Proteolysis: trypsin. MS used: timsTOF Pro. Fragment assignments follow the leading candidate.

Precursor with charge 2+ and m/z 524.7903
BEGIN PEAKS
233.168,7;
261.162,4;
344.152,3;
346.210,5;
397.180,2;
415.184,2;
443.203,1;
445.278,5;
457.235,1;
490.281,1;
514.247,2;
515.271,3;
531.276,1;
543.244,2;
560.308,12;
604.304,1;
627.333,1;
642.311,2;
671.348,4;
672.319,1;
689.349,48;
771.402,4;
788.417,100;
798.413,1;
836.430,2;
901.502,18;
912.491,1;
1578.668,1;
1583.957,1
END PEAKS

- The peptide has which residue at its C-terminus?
  Lysine, symbol K.

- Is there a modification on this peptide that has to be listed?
  Modifications to report: none.

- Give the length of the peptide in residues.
  Residue count: 9.

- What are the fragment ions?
  346.210 y3; 445.278 y4; 560.308 y5; 689.349 y6; 788.417 y7; 901.502 y8; 261.162 b2; 604.304 b5; 672.319 y6-NH3; 233.168 a2; 415.184 int EDVA

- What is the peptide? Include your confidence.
  FLVEDVAQK (0.99)